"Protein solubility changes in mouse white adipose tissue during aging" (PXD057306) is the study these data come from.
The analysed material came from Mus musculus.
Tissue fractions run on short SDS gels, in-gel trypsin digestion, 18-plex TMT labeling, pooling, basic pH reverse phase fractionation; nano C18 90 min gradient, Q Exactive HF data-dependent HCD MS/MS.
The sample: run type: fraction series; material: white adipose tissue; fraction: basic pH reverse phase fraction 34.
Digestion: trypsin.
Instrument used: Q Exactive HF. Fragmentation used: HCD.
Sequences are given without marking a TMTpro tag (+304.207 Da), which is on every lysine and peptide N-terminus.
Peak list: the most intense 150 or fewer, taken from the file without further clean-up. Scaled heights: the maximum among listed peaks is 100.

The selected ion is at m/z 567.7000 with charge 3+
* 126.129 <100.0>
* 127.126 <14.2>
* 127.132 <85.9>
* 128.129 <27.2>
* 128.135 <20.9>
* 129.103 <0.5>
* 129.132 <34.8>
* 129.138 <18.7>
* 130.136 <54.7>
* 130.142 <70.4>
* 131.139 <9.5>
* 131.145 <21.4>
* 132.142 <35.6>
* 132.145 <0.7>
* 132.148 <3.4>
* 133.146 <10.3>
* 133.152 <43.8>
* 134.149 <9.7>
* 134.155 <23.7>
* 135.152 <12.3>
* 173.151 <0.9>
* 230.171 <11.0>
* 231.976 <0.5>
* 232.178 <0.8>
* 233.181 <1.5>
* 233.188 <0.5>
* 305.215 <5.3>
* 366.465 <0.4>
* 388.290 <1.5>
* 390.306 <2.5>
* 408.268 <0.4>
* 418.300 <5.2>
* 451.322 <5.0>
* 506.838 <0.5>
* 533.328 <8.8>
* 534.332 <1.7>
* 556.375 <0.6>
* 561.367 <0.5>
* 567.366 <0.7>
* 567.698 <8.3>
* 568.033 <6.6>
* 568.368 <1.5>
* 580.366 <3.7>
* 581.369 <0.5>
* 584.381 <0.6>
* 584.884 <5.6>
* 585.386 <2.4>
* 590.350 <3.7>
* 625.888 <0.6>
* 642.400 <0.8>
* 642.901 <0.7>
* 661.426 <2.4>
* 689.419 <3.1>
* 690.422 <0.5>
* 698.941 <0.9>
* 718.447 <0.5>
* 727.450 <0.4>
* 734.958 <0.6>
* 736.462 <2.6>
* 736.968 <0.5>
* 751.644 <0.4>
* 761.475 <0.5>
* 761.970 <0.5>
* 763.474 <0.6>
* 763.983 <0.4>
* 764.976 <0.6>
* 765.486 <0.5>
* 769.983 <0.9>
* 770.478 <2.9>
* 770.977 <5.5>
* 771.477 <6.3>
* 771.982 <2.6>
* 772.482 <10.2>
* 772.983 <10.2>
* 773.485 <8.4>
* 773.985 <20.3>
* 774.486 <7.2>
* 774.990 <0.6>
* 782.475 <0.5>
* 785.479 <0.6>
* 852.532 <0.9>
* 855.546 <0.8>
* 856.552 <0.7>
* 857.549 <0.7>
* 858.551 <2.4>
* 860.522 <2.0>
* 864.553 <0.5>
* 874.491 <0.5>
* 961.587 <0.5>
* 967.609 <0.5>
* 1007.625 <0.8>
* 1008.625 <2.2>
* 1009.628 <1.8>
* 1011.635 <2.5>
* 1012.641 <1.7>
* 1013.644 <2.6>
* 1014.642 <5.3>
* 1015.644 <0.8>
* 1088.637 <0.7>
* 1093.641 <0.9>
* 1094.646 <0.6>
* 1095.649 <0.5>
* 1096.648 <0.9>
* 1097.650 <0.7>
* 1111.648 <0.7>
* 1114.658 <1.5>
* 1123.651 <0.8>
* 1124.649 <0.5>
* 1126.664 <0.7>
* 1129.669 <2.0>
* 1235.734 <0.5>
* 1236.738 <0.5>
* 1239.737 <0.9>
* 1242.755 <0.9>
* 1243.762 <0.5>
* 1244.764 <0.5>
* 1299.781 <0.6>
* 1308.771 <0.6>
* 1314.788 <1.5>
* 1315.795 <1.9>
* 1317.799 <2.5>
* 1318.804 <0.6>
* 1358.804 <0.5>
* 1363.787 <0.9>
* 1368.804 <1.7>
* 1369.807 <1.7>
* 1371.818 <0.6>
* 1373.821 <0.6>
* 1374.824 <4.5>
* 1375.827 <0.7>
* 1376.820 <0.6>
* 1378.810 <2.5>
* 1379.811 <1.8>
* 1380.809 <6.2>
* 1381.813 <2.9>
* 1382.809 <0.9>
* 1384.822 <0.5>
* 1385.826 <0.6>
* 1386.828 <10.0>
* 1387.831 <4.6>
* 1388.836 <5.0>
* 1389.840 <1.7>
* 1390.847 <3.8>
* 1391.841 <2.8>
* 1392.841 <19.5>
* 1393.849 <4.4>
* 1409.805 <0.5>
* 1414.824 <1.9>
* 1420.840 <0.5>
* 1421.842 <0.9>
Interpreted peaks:
- y1 +K, 451.322
- y2 +E, 580.366
- y3++ +K, 506.838
- y4++ +V, 556.375
- y5++ +G, 584.884
- y6++ +D, 642.400
- b1 +L, 418.300
- b2 +D, 533.328
- b3 +G, 590.350
- b4 +V, 689.419
- b5++ +K, 561.367
- b6++ +E, 625.888
- a1, 390.306
- a4, 661.426
- precursor+++, 567.698
- tag ion, 305.215
- reporter, 126.129
- reporter, 127.126
- reporter, 127.132
- reporter, 128.129
- reporter, 128.135
- reporter, 129.132
- reporter, 129.138
- reporter, 130.136
- reporter, 130.142
- reporter, 131.139
- reporter, 131.145
- reporter, 132.142
- reporter, 132.145
- reporter, 132.148
- reporter, 133.146
- reporter, 133.152
- reporter, 134.149
- reporter, 134.155
- reporter, 135.152
- b2 iso1, 534.332
- precursor+++ iso1, 568.033
- precursor+++ iso2, 568.368
- y2 iso1, 581.369
- y5++ iso1, 585.386
- y6++ iso1, 642.901
- b4 iso1, 690.422
Ranked matches: {"LDGVKEK": "confident"}
Modified residues: only the fixed ones
Formula: C58[13C]21H136N12[15N]6O21
Explained intensity: 74%
Bonds covered: 6 of 6
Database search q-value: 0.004
Observed mass: 1700.078 Da
Order not shown by the fragments: none